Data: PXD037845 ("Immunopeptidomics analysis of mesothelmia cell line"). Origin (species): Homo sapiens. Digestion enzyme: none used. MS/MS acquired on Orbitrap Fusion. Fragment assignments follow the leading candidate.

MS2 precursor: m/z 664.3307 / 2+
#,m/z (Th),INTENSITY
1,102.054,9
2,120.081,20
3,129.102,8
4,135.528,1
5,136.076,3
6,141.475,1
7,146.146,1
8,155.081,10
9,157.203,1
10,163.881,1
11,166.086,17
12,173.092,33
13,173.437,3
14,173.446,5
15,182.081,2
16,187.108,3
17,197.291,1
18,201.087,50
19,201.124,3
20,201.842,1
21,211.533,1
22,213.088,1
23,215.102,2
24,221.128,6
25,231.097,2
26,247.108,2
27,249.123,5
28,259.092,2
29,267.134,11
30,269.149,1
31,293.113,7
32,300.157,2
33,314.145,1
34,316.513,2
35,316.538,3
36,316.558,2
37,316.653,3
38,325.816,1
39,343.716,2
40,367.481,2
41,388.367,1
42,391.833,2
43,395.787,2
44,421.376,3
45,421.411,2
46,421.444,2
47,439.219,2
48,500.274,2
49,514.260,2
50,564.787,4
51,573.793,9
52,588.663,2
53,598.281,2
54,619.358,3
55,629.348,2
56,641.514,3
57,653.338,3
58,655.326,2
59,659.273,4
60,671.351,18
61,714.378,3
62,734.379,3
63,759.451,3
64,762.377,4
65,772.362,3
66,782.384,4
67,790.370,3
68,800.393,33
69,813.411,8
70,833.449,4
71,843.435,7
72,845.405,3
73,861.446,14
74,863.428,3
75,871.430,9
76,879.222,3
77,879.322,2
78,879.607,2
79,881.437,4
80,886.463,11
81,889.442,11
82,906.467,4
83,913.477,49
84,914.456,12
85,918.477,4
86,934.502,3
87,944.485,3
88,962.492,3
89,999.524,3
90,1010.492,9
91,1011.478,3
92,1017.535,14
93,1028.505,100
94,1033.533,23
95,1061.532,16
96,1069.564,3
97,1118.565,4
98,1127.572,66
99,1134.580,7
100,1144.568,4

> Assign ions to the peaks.
102.054: immonium E; 120.081: immonium F; 166.086: y1; 173.092: a2; 187.108: VD-28 internal; 201.087: b2; 215.102: VD internal; 249.123: y2-18; 267.134: y2; 300.157: b3; 514.260: DLER internal; 653.338: y5-18; 655.326: precursor-18^2+; 671.351: y5; 782.384: y6-18; 800.393: y6; 813.411: b7; 886.463: a8; 913.477: y7; 914.456: b8; 1010.492: y8-18; 1011.478: y8-17; 1028.505: y8; 1033.533: a9; 1061.532: b9; 1127.572: y9; 1144.568: b10-18

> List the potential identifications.
1) AEVDLERTFTF, probability 99%